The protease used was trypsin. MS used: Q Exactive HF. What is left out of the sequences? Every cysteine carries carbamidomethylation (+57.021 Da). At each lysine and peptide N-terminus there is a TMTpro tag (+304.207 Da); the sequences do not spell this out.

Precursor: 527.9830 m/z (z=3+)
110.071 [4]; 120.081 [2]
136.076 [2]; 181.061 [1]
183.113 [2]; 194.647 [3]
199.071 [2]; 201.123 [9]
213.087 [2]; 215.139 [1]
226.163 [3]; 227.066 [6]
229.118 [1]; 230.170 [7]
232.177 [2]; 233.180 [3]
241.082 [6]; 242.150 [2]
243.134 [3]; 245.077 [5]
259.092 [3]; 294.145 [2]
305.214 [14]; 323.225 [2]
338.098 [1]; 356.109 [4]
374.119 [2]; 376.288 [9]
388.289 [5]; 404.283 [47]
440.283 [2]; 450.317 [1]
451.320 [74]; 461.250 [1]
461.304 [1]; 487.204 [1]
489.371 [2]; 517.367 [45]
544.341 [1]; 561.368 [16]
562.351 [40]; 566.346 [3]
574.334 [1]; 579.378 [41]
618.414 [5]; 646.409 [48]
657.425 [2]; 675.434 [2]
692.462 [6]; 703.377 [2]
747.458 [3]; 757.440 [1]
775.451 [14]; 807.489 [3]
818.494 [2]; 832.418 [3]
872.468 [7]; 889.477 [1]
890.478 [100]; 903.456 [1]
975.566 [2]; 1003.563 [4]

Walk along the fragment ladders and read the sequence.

The precursor at m/z 527.9830, charge 3+, has a neutral mass of 1580.927 Da.

Series: y; read from: C-terminus; start: water plus a proton (19.018):
y1 451.320: +432.302 = K(+304.21)
y2 579.378: +128.058 = Q
y3 692.462: +113.084 = L/I
y4 807.489: +115.027 = D
Intact peptide (MH+) less the final y ion: 774.45 = an open gap

We read the b series from the N-terminus, starting from a proton (1.007):
b1 404.283: +403.276 = V with the terminal +304.21
b2 517.367: +113.084 = L/I
b3 646.409: +129.042 = E
b4 775.451: +129.042 = E
b5 890.478: +115.027 = D
b6 1003.563: +113.085 = L/I
The gap from the last b ion to the whole peptide (MH+, less water) is 560.36, which corresponds to a gap, perhaps K(+304.21) + Q

So the match is VLEEDLQK, and its mass works out to 1580.927 Da. The ladders do not distinguish L from I.

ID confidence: 99%
Identified fragments: 451.32 y1 +K, 226.16 y1++, 579.38 y2 +Q, 692.46 y3 +L, 807.49 y4 +D, 404.28 b1 +V, 517.37 b2 +L, 646.41 b3 +E, 775.45 b4 +E, 890.48 b5 +D, 1003.56 b6 +L, 561.37 y2-H2O, 562.35 y2-NH3, 675.43 y3-NH3, 757.44 b4-H2O, 872.47 b5-H2O, 376.29 a1, 489.37 a2, 618.41 a3, 747.46 a4, 975.57 a6, 201.12 internal DL-CO, 215.14 internal LE-CO, 227.07 internal ED-H2O, 229.12 internal DL, 241.08 internal EE-H2O, 242.15 internal LQ, 243.13 internal LE, 245.08 internal ED, 259.09 internal EE, 356.11 internal EED-H2O, 374.12 internal EED, 487.20 internal LEED, 305.21 intact tag